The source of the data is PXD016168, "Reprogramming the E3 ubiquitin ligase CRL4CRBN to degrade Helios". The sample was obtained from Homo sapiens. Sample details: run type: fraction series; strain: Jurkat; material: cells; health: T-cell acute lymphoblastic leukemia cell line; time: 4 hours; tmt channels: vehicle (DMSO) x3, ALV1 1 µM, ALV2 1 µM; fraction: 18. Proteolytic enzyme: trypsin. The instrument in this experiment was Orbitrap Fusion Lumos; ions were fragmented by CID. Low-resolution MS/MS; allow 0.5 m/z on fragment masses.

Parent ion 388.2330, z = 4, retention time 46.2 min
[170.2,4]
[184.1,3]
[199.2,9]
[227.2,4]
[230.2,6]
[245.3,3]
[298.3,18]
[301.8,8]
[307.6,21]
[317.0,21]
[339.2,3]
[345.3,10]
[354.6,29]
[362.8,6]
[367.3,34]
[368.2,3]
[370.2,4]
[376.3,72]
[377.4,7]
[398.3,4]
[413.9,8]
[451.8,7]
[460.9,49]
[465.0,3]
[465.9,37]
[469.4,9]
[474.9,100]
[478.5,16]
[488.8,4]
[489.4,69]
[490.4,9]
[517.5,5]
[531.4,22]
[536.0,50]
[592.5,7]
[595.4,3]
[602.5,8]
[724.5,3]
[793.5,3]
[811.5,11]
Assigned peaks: 376.3 is y1 | 489.4 is y2 | 245.3 is y2(2+) | 602.5 is y3 | 301.8 is y3(2+) | 370.2 is y4(2+) | 413.9 is y5(2+) | 478.5 is y6(2+) | 536.0 is y7(2+) | 592.5 is y8(2+) | 367.3 is b1 | 184.1 is b1(2+) | 595.4 is b3 | 298.3 is b3(2+) | 724.5 is b4 | 362.8 is b4(2+) | 811.5 is b5 | 474.9 is b6(2+) | 317.0 is b6(3+) | 531.4 is b7(2+) | 354.6 is b7(3+) | 469.4 is y6-18(2+) | 793.5 is b5-18 | 465.9 is b6-18(2+) | 339.2 is a1 | 368.2 is b1+i | 377.4 is y1+i | 490.4 is y2+i
Candidates:
  [+229.1629]-HLDESHLLK[+229.1629] | 0.99
Mods: a TMT 6/10/11-plex tag on the N-terminus and a TMT 6/10/11-plex tag on K9
Backbone bonds with an ion: 8 of 8
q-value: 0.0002
Protein: Lysine-specific demethylase 3A (KDM3A, Q9Y4C1)
Residues: 177-185
Species: Homo sapiens
Neutral mass: 1548.903 Da